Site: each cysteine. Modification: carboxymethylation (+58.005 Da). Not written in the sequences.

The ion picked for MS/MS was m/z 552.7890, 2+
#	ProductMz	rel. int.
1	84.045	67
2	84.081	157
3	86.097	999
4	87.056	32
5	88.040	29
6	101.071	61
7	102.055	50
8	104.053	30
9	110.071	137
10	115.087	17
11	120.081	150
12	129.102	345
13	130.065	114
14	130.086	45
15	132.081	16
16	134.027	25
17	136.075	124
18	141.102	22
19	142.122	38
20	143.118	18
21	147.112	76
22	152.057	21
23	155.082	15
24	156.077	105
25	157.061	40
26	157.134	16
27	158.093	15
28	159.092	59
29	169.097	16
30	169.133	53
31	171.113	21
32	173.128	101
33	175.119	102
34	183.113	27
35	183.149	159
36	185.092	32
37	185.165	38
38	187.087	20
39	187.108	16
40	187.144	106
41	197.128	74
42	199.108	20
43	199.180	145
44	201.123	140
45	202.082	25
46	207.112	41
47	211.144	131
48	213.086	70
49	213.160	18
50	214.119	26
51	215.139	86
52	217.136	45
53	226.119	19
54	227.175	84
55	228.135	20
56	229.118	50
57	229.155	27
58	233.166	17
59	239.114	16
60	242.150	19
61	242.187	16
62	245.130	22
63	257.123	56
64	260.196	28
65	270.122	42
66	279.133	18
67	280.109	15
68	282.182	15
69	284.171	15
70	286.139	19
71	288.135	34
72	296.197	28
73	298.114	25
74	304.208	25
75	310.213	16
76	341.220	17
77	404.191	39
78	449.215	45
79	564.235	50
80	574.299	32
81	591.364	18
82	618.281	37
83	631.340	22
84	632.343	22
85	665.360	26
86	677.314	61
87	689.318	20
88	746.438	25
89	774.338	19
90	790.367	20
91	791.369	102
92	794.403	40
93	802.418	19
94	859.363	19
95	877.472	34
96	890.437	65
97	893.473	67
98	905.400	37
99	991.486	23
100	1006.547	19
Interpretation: LTVNLDCIR (confidence 0.70); else LTVNLDCLR (confidence 0.30)
Leucine and isoleucine cannot be told apart here.
Peaks accounted for for the leading candidate:
86.097  L/I immonium
87.056  N immonium
88.040  D immonium
158.093  y1-NH3
175.119  y1
187.144  a2
197.128  b2-H2O
215.139  b2
296.197  b3-H2O
449.215  y3
564.235  y4
774.338  y6-NH3
791.369  y6
890.437  y7
991.486  y8

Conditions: Species in the dataset: Callithrix jacchus and Mus musculus. The study tracks how the protein composition of the postsynaptic density changes during brain development in mice (2 to 12 weeks) and common marmosets (0 to 24 months) using label-free proteomics of purified postsynaptic density fractions. This dataset holds a single marmoset brain run, so it supports no within-dataset comparison. Peptides were produced with trypsin as the protease. Instrument: Q Exactive HF-X (fragmentation by HCD).